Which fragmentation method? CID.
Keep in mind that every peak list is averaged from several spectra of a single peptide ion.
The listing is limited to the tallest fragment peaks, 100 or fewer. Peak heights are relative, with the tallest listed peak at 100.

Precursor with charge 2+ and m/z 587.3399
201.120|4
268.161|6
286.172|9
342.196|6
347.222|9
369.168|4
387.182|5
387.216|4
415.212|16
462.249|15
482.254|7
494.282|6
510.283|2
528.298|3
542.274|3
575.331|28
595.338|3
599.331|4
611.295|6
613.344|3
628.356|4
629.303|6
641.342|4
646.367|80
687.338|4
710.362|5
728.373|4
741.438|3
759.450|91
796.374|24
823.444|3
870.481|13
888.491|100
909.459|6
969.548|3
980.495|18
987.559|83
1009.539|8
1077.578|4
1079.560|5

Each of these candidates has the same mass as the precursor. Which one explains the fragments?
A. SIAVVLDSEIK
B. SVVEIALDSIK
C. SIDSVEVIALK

SVVEIALDSIK, choice B. Ion types: b and y; matched: 1 for A, 12 for B and 1 for C.

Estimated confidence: very high, 99%
Peak annotations: 201.120 SI internal; 268.161 b3-H2O; 286.172 b3; 342.196 VEI internal; 347.222 y3; 387.182 ALDS internal; 387.216 a4; 415.212 b4; 462.249 y4; 494.282 y9 2+; 510.283 b5-H2O; 528.298 b5; 575.331 y5; 599.331 b6; 628.356 y6-H2O; 646.367 y6; 741.438 y7-H2O; 759.450 y7; 870.481 y8-H2O; 888.491 y8; 969.548 y9-H2O; 987.559 y9; 1009.539 b10-H2O